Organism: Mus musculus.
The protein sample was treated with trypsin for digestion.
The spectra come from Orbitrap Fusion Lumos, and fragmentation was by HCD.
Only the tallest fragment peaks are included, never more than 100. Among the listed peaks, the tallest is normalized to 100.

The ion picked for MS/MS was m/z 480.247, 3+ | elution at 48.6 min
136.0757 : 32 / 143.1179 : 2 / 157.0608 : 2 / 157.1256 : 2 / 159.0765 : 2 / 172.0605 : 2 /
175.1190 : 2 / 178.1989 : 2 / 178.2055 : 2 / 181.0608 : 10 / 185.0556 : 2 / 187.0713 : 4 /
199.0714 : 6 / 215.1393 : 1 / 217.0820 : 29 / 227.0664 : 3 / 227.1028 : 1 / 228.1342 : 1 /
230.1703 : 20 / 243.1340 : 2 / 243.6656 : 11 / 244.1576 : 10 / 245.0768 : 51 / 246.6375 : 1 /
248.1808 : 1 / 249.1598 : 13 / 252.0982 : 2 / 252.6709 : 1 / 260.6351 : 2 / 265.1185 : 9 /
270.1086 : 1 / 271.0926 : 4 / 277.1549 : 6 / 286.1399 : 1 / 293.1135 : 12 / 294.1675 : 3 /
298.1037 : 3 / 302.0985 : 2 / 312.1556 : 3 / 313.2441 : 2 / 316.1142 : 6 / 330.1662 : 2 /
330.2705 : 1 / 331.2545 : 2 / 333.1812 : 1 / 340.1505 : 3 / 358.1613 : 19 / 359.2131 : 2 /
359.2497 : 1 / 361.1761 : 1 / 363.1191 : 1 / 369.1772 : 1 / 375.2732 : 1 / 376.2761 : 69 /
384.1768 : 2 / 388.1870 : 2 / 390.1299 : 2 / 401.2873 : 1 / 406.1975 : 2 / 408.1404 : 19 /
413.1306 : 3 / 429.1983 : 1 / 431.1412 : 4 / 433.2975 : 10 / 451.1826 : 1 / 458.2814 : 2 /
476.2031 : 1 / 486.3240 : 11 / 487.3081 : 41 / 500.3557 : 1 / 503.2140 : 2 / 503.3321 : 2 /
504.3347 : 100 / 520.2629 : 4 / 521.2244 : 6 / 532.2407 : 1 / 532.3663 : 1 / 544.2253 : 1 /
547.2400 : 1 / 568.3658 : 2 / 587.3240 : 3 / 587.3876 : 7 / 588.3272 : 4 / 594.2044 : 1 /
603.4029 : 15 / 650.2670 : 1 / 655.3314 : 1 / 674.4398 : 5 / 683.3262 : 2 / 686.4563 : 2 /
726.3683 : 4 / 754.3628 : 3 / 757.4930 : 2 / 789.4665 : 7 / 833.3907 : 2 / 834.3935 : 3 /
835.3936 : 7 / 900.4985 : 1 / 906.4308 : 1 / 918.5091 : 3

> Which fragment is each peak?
{"504.3347": "y2", "376.2761": "y1", "245.0768": "b2", "487.3081": "y2-NH3", "136.0757": "imm(Y)", "217.0820": "a2", "230.1703": "whole tag", "408.1404": "int. YED", "358.1613": "b3", "603.4029": "y3", "249.1598": "int. LY-CO", "293.1135": "int. YE", "486.3240": "y2-H2O", "244.1576": "y2-NH3 2+", "265.1185": "int. YE-CO", "789.4665": "y5", "521.2244": "b4", "316.1142": "int. EDA", "277.1549": "int. LY", "674.4398": "y4", "187.0713": "int. DA", "227.0664": "b2-H2O", "340.1505": "b3-H2O", "298.1037": "int. EDA-H2O", "918.5091": "y6", "243.1340": "int. EL", "406.1975": "int. ELY", "390.1299": "int. YED-H2O", "159.0765": "int. DA-CO", "503.2140": "b4-H2O", "330.1662": "a3", "388.1870": "int. ELY-H2O", "252.6709": "y2 2+", "359.2497": "y1-NH3", "900.4985": "y6-H2O", "650.2670": "b5", "286.1399": "int. DAV", "228.1342": "int. VQ", "215.1393": "int. EL-CO"}

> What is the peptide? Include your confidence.
DELYEDAVQK[TMT6plex] (0.99)

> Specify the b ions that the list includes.
b2, b3, b4 and b5.

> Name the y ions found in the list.
y1, y2, y3, y4, y5 and y6.

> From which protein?
Peroxisomal acyl-coenzyme A oxidase 2 (Acox2, Q9QXD1), residues 74 to 83.